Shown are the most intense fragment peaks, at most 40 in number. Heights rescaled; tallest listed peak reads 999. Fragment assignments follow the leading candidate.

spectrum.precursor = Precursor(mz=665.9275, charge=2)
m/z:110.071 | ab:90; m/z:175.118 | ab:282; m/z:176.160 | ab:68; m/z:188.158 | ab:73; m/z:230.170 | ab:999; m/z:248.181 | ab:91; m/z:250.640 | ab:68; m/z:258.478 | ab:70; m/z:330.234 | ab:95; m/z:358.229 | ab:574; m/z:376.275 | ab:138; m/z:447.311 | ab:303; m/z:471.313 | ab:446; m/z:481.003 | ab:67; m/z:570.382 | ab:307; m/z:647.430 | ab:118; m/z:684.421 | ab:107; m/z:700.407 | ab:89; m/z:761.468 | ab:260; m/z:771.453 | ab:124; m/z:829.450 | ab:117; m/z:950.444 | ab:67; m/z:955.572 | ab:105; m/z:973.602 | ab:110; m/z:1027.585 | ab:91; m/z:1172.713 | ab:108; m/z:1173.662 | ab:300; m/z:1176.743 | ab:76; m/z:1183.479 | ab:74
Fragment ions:
y1 +K[TMT6plex] 376.275
y2 +A 447.311
y4 +SI 647.430
y5 +N 761.468
b1 +[TMT6plex]-Q 358.229
b2 +L 471.313
b3 +V 570.382
b4 +N 684.421
b5 +S 771.453
b7 +IA 955.572
a1 330.234
cleaved tag 230.170
Best candidate: [TMT6plex]-QLVNSIAK[TMT6plex]
Estimated confidence: secure, 99%
Alternatives: n/a
Elemental formula: C54[13C]8H109N13[15N]2O16; Mass error: +1.4 ppm; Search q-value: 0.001; Protein: Dual specificity mitogen-activated protein kinase kinase 5 (MAP2K5, Q13163); Species: Homo sapiens; Specificity: one end was not made by the enzyme

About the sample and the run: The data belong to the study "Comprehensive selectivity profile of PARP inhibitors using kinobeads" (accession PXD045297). Sampled organism(s): Homo sapiens. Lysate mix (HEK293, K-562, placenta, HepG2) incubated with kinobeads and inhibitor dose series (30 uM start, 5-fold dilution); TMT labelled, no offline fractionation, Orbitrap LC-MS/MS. Protein cleavage by trypsin.